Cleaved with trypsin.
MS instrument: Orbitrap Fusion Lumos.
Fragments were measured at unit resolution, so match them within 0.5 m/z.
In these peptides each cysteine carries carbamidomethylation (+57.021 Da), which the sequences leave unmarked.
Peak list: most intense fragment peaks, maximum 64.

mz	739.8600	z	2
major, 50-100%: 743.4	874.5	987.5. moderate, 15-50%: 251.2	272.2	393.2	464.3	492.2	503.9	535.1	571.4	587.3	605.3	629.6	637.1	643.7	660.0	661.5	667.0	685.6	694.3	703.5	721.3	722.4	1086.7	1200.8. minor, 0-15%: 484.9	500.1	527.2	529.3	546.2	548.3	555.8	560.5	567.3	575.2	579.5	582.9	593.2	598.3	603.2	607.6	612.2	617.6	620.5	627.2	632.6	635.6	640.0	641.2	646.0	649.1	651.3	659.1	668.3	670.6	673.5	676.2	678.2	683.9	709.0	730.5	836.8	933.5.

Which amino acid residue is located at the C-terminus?
Arginine, i.e. R.

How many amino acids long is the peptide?
Its length is 13 residues.

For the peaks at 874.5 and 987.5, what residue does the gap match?
The gap is 113.0, which matches leucine or isoleucine (L/I), residue mass 113.1.

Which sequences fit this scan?
MFNVLMGDAVEPR
Confidence: confident, 99%

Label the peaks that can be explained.
251.2 a2, 272.2 y2, 393.2 b3, 464.3 a4, 492.2 b4, 571.4 y5, 587.3 b5-H2O, 605.3 b5, 743.4 y7, 874.5 y8, 987.5 y9, 1086.7 y10, 1200.8 y11

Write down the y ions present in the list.
y2, y5, y7, y8, y9, y10 and y11.